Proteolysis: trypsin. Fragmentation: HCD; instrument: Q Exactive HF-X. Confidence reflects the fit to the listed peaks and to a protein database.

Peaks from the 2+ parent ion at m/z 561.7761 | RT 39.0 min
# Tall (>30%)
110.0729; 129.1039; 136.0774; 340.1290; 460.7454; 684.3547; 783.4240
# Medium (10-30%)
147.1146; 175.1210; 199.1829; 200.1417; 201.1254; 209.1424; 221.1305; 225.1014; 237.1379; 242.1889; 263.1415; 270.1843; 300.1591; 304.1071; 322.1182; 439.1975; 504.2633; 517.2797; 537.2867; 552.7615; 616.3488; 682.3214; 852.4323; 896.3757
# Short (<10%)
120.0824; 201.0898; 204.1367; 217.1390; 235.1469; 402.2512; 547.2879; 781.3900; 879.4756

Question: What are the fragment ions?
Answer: 175.12 -> y(1); 537.29 -> y(4); 684.35 -> y(5); 783.42 -> y(6); 460.75 -> y(7)++; 504.26 -> y(8)++; 340.13 -> b(3); 439.20 -> b(4); 322.12 -> b(3)-H2O; 209.14 -> internal-HV-CO; 225.10 -> internal-SH; 237.14 -> internal-HV; 110.07 -> immonium H; 120.08 -> immonium F

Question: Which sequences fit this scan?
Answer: {"DSHVFNTFR": "near certain"}

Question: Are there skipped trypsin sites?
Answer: No.

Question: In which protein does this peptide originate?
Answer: Anaerobic ribonucleoside-triphosphate reductase (nrdD, A0ABS7V311, Leuconostoc gelidum), residues 118 to 126; it is shared, with other genes numbering 2.

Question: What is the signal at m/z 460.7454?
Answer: The peak at m/z 460.7454 is the ion y(7)++, which here means the last 7 residues (HVFNTFR), charge 2+.